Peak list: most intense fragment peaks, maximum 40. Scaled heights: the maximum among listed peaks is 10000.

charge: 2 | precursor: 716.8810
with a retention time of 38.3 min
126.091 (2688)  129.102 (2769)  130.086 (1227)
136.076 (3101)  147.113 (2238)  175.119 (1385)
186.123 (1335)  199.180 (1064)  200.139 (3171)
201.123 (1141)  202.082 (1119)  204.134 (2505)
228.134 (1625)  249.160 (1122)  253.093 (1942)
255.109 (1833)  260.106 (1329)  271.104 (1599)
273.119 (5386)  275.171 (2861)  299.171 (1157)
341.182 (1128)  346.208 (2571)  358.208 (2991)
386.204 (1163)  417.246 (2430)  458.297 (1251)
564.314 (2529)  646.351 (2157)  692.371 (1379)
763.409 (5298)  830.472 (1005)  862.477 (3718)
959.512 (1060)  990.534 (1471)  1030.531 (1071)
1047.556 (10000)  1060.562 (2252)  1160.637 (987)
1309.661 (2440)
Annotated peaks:
- y11, 1047.556
- b3, 273.119
- y8, 763.409
- y9, 862.477
- int(NL-CO), 200.139
- a4, 358.208
- y3, 275.171
- y1-H2O, 129.102
- y4, 346.208
- y6, 564.314
- y2, 204.134
- y5, 417.246
- y1, 147.113
- b3-H2O, 255.109
- int(NL), 228.134
- y10, 990.534
- y7, 692.371
- y2-H2O, 186.123
- y1-NH3, 130.086
- b4, 386.204
- int(LGQ), 299.171
- int(SN), 202.082
- y11-NH3, 1030.531
- y12, 1160.637
Best candidate: ASNLGQVAQFAAAGK [50%] or ASNIGQVAQFAAAGK [50%]
The sequence fits with Ile and with Leu.

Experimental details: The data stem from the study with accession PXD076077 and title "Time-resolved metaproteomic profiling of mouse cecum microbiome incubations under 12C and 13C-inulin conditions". The proteins underwent trypsin digestion. Instrument = Orbitrap Fusion; fragmentation = HCD.